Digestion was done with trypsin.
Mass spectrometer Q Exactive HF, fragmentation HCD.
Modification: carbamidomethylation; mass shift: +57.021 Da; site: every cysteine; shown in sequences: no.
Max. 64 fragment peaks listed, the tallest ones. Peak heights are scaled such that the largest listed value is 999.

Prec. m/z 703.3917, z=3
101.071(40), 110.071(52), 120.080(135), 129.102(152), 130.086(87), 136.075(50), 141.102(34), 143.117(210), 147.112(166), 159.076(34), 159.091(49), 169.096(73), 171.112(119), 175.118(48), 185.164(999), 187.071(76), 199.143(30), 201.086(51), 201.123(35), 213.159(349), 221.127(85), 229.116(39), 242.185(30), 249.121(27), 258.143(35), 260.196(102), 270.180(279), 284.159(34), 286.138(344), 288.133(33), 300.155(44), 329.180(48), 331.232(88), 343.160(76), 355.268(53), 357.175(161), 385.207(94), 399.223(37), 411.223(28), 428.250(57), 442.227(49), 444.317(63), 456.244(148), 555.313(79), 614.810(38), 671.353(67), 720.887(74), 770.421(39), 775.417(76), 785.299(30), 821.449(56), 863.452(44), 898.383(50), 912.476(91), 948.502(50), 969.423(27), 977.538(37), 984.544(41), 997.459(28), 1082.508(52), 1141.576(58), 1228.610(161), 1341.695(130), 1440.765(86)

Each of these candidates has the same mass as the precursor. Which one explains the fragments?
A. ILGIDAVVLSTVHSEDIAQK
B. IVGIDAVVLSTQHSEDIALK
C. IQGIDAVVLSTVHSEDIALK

B; IVGIDAVVLSTQHSEDIALK. Matched b and y ion counts: 1 for A, 18 for B and 6 for C.

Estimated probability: 99%
Explained peaks: 101.07 (Imm-Q); 110.07 (Imm-H); 129.10 (y1-H2O+); 130.09 (y1-NH3+); 143.12 (internal-GI-CO); 147.11 (y1+); 159.08 (internal-DA-CO); 171.11 (internal-GI); 185.16 (a2+); 187.07 (internal-DA); 199.14 (internal-VV); 201.12 (internal-LS); 213.16 (b2+); 229.12 (internal-ID); 242.19 (a3+); 260.20 (y2+); 270.18 (b3+); 286.14 (internal-GID); 300.16 (internal-IDA); 331.23 (y3+); 357.18 (internal-GIDA); 385.21 (internal-VGID); 399.22 (internal-IDAV); 444.32 (y4+); 614.81 (y11++); 671.35 (y12++); 720.89 (y13++); 770.42 (y14++); 775.42 (y7+); 863.45 (y16++); 912.48 (y8+); 948.50 (y18++); 1141.58 (y10+); 1228.61 (y11+); 1341.70 (y12+); 1440.77 (y13+)